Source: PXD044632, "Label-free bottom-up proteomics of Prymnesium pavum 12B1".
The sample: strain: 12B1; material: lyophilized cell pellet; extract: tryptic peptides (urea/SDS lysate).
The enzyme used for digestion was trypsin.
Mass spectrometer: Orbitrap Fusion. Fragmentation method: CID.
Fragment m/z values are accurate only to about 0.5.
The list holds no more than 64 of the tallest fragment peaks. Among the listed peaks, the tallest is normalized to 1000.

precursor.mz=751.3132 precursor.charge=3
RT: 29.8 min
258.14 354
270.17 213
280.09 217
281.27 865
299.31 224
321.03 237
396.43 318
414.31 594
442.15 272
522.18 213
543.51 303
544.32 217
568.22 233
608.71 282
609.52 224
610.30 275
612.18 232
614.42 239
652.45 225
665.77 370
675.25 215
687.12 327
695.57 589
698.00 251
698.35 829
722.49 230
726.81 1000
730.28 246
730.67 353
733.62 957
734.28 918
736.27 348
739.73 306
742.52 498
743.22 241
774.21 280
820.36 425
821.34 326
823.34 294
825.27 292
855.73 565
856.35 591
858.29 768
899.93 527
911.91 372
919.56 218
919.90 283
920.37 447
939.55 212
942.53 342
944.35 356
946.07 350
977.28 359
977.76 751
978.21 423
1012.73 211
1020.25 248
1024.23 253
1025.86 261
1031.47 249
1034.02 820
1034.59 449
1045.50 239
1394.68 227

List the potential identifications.
GKLDEAEDNM[Oxidation]NC[Carbamidomethyl]HLSNC[Carbamidomethyl]TK
Estimated confidence: confident

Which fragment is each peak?
y4 (522.18), y6 (722.49), y11 (1394.68), y11^2+ (698.00), y14^2+ (855.73), y15^2+ (919.90), y16^2+ (977.76), y17^2+ (1034.02), b3 (299.31), b4 (414.31), b6 (614.42), b7 (743.22), b8 (858.29), b11-NH3^2+ or b11-H2O^2+ (608.71)

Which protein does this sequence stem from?
Small nuclear ribonucleoprotein Sm D3 (AB1Y20_007072, A0AB34J2L5), residues 32 to 50.

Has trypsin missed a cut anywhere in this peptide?
1, after K2.